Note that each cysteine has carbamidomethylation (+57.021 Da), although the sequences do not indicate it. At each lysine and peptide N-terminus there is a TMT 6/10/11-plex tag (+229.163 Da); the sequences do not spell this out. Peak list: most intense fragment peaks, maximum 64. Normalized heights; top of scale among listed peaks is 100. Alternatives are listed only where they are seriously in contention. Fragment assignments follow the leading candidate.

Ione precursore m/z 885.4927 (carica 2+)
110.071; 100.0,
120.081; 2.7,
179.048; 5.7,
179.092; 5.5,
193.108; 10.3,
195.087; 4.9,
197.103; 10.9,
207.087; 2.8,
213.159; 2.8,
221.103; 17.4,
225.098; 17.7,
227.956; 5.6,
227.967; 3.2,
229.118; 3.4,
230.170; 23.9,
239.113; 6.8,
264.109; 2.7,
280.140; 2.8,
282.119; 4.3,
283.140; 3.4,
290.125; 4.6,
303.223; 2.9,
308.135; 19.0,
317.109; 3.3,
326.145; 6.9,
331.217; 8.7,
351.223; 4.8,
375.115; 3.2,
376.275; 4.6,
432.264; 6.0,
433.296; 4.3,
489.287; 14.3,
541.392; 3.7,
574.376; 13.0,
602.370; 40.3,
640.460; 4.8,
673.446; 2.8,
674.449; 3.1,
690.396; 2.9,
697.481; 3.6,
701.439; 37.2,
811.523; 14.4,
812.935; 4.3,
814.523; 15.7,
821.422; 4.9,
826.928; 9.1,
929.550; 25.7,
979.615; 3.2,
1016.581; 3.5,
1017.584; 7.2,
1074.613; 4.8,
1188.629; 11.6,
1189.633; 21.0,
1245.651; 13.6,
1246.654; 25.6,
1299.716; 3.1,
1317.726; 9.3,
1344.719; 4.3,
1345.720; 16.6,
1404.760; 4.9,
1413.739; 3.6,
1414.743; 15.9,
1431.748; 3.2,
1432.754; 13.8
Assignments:
y_1+	179.048
intact tag	230.170
b_3+	541.392
b_4+	640.460
b_5+	697.481
b_6+	811.523
b_8+	979.615
Best match: VLVVGNPANTNALVC 0.70

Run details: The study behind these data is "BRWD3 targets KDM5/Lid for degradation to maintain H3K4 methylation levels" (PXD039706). Sample: Drosophila melanogaster. Protease used: trypsin. Fragmentation by HCD; spectra measured on Orbitrap Fusion.